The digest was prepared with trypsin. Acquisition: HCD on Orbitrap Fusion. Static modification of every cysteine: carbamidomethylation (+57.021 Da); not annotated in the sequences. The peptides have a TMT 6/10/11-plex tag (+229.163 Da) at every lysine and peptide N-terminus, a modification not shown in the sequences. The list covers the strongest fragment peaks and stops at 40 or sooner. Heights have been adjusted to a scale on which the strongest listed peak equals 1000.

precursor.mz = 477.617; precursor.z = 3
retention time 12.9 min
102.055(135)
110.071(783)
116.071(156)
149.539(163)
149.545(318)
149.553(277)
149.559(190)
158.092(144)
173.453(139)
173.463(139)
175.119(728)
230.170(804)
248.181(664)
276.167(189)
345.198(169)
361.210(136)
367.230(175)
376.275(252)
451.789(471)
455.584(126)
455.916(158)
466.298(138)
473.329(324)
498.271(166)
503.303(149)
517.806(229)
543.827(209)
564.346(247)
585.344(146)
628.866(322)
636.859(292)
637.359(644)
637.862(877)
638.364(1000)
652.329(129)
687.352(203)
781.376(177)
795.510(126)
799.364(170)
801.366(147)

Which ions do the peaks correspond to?
- y1 +R, 175.119
- y7^2+, 543.827
- b1 +D, 345.198
- b4^2+ +KLS, 451.789
- b6^2+ +PQ, 564.346
- b7^2+ +E, 628.866
- y1-NH3, 158.092
- imm E, 102.055
- cleaved tag, 230.170

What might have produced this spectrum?
DKLSPQER [0.95]

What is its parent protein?
Leucine-rich repeat-containing protein 37A (LRRC37A, A6NMS7), residues 135 to 142 (not unique: other genes encoding it, 2).

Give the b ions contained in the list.
b1, b4, b6 and b7.

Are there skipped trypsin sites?
It contains 1, located after K2.